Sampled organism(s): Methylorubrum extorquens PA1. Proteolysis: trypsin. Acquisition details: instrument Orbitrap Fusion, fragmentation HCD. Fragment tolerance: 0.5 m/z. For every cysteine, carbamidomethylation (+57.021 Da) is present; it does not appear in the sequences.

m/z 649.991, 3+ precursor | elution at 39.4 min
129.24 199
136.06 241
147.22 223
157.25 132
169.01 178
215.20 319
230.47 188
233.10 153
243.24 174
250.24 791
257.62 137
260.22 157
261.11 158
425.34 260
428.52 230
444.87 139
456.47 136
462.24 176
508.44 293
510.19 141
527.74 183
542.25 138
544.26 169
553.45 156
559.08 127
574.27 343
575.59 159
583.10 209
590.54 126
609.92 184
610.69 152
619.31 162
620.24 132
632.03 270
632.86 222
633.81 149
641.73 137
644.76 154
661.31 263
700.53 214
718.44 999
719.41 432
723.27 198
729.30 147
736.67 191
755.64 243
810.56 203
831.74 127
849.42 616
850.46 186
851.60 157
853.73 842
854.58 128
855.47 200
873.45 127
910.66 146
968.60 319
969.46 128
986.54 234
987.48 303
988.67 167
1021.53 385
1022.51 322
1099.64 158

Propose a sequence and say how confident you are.
EISNDRTGIIMGSGGPSTR
Assignment confidence: high

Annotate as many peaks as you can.
a2 at 215.20 | b2 at 243.24 | y9(2+) at 425.34 | b5-NH3 at 542.25 | y6 at 574.27 | y7 at 661.31 | y8 at 718.44 | y8 13C at 719.41 | y9 at 849.42 | y9 13C at 850.46 | y17(2+) at 853.73 | b8-H2O at 855.47 | b8 at 873.45 | b9 at 986.54 | b10 at 1099.64

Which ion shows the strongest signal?
m/z 718.44 is labelled y8, which refers to the last 8 residues (GSGGPSTR), charge 1+.

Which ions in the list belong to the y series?
y6, y7, y8, y9 and y17.